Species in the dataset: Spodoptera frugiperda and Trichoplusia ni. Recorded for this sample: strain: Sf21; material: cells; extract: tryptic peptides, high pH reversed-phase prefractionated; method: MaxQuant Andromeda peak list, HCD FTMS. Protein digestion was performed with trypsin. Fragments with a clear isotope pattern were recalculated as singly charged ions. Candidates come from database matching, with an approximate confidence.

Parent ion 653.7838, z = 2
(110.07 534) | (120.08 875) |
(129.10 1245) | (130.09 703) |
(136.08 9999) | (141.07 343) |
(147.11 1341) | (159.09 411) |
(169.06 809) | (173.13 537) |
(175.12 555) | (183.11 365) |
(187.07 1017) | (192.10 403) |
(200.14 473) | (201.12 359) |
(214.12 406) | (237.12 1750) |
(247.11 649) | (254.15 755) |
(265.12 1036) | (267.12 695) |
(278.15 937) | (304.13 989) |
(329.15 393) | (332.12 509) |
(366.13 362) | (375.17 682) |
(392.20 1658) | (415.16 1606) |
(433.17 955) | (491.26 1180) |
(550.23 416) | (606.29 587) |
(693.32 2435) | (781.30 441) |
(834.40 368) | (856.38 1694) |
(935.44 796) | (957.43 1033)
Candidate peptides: {"EGYTYSDVNMK": "firm"}
Elemental formula: C56H83N13O21S
Share of listed intensity explained: 74%
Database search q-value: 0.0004
Measured neutral mass: 1305.553 Da
Order taken from the database: E1-G2
Ion assignments:
129.10	y1-H2O
130.09	y1-NH3
136.08	Imm-Y
147.11	y1
169.06	b2-H2O
187.07	b2
214.12	int VN
237.12	int YT-CO
247.11	int YT-H2O
265.12	int YT
278.15	y2
329.15	int DVN
332.12	b3-H2O
366.13	int YSD
375.17	y3-NH3
392.20	y3
433.17	b4-H2O
491.26	y4
606.29	y5
693.32	y6
856.38	y7
957.43	y8